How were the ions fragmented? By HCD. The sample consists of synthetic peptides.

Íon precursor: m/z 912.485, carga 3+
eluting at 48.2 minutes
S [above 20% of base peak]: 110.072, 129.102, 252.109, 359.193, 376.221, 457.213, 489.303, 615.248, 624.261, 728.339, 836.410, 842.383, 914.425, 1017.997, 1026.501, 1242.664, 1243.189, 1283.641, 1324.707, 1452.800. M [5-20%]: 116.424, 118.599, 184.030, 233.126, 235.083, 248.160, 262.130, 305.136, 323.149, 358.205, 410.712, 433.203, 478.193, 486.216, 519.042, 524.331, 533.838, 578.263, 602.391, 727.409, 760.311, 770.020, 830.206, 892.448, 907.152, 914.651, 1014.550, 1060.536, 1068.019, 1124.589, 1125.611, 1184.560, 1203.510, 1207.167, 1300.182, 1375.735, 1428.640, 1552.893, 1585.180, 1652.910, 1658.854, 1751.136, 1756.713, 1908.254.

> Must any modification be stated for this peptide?
No, none.

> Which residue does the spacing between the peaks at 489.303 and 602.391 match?
The observed gap, 113.088, agrees with the residue mass of leucine or isoleucine (L/I), 113.084.

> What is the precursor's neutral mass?
That works out to 2734.433 Da: (m/z − 1.00728) × 3.

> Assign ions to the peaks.
y2 +TK 248.160, y3 +Q 376.221, y4 +L 489.303, y5 +L 602.391, y11 1324.707, y12 +K 1452.800, y20^2 1125.611, y21^2 +Y 1207.167, y22^2 +A 1242.664, b2 +HN 252.109, b3 +A 323.149, b4 +Y 486.216, b5 +E 615.248, b6 +I 728.339, b7 +N 842.383, b8^2 +A 457.213, b9 +I 1026.501, b11 +TG 1184.560, b12 +V 1283.641, b18^2 1017.997, y1-18 129.102, y3-18 358.205, y3-17 359.193, b2-17 235.083, b3-18 305.136, int. NAYE 478.193, int. PYFTD 624.261, imm. H 110.072

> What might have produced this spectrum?
HNAYEINAITGVKPYFTDVLLQTK (firm, 99%)

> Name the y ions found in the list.
y2, y3, y4, y5, y11, y12, y20, y21 and y22.